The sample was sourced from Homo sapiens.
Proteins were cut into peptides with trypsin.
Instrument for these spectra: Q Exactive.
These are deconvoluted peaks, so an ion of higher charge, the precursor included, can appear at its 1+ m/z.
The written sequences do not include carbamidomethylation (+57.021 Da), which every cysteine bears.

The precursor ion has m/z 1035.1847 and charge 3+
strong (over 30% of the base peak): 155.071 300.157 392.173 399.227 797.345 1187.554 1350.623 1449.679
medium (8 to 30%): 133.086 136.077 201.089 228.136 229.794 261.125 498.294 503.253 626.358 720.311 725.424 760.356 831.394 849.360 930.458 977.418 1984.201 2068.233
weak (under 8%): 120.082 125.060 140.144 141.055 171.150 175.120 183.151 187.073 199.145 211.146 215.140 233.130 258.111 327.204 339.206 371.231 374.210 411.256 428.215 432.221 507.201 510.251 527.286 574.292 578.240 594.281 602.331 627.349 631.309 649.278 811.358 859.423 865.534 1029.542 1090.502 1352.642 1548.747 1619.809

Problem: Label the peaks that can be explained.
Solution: 136.08 -> Y immonium; 171.15 -> int(VV-CO); 175.12 -> y1+; 183.15 -> int(PL-CO); 187.07 -> int(GE); 199.15 -> int(VV); 201.09 -> b2+; 211.15 -> int(PL); 228.14 -> int(VQ); 233.13 -> int(PY-CO); 258.11 -> int(QE); 261.13 -> int(PY); 300.16 -> b3+; 327.20 -> int(VVQ); 339.21 -> int(PLQ); 371.23 -> a4+; 374.21 -> int(PYL); 392.17 -> y3+; 399.23 -> b4+; 498.29 -> b5+; 503.25 -> int(PYLE); 507.20 -> y4+; 574.29 -> int(PYLEA); 578.24 -> y5+; 594.28 -> y11++; 626.36 -> b6+; 631.31 -> int(PYLEAG); 649.28 -> y6+; 720.31 -> y7+; 725.42 -> b7+; 849.36 -> y8+; 977.42 -> y9+; 1090.50 -> y10+; 1187.55 -> y11+; 1350.62 -> y12+; 1449.68 -> y13+; 1548.75 -> y14+; 1619.81 -> y15+

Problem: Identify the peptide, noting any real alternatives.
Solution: AEVVVQVPYLEAGEAVVYPLQEAAADGCR
Assignment confidence: confident, 99%
Also possible: none in contention

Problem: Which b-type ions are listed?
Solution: b2, b3, b4, b5, b6 and b7.

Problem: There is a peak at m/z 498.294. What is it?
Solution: That's b5+ at m/z 498.294, in other words the first 5 residues (AEVVV), charge 1+.

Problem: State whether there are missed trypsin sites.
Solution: No, none.